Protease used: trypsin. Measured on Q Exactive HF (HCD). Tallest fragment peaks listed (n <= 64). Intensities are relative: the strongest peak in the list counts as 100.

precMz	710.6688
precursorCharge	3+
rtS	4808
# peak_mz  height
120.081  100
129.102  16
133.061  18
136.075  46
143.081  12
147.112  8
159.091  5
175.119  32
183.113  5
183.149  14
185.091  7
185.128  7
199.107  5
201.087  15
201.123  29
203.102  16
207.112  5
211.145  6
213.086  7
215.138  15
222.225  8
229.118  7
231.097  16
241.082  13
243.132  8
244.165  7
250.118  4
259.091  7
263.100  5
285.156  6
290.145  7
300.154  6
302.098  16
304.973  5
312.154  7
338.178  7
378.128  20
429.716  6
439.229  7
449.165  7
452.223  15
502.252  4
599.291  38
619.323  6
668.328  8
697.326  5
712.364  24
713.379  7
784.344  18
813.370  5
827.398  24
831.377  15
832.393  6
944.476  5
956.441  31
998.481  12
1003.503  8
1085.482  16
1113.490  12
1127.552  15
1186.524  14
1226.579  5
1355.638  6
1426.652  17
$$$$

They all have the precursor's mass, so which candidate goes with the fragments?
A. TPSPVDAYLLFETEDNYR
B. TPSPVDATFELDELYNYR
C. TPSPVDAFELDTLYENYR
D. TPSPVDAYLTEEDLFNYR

The answer is D, TPSPVDAYLTEEDLFNYR. Matching the b and y ions to the spectrum gives 8 for A, 5 for B, 5 for C and 14 for D.

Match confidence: 99%
Peaks accounted for:
120.081	immonium F
136.075	immonium Y
175.119	y1
185.091	int PS
199.107	b2
201.123	int DL-CO
203.102	int TE-CO
213.086	int TE-H2O
215.138	int LT
229.118	int DL
231.097	int TE
241.082	int EE-H2O
259.091	int EE
300.154	y4^2
312.154	int PVD
338.178	y2
452.223	y3
599.291	y4
668.328	b7
712.364	y5
813.370	b8-H2O
827.398	y6
831.377	b8
944.476	b9
956.441	y7
1085.482	y8
1186.524	y9